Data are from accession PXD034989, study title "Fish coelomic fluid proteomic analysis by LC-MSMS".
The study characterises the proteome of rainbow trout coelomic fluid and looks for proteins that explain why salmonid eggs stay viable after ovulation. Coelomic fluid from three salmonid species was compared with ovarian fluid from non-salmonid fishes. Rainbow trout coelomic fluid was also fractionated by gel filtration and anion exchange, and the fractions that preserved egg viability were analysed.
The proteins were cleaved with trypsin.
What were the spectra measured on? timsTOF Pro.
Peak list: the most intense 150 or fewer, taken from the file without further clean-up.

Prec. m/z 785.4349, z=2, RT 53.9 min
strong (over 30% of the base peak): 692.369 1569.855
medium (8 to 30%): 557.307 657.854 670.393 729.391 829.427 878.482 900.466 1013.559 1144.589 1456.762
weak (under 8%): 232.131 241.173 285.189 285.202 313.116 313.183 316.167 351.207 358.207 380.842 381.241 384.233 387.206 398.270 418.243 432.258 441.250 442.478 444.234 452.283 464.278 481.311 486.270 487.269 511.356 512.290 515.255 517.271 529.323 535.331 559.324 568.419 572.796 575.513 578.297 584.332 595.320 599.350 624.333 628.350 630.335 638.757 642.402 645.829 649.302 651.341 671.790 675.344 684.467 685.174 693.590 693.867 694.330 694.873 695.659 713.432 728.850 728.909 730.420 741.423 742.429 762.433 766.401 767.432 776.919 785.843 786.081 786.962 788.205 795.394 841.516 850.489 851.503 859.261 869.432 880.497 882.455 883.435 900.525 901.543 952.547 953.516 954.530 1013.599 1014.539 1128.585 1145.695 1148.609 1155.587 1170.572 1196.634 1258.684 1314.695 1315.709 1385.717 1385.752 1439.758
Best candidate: IAAGLMLAHPYGVTR
ID confidence: 99%
Elemental formula: C71H116N20O18S | Monoisotopic mass: 1568.8497 Da | Matched intensity: 66% | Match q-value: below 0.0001 | Order not shown by the fragments: G12-R15
Explained peaks: y4 = 432.26, y5 = 595.32, y6 = 692.37, y7 = 829.43, y8 = 900.47, y9 = 1013.56, y10 = 1144.59, y10^2+ = 572.80, y12 = 1314.70, y12^2+ = 657.85, y13 = 1385.75, y14 = 1456.76, b4 = 313.18, b6 = 557.31, b7 = 670.39, b8 = 741.42, b9 = 878.48, y3-NH3 = 358.21, y5-NH3 = 578.30, y6-NH3 = 675.34, y8-H2O = 882.46, y8-NH3 = 883.44, y14-NH3 = 1439.76, a4 = 285.19, a7 = 642.40, a8 = 713.43, a9 = 850.49, prec-NH3^2+ = 776.92, prec = 1569.86, internal MLA = 316.17, b8 isotope = 742.43, y12 isotope = 1315.71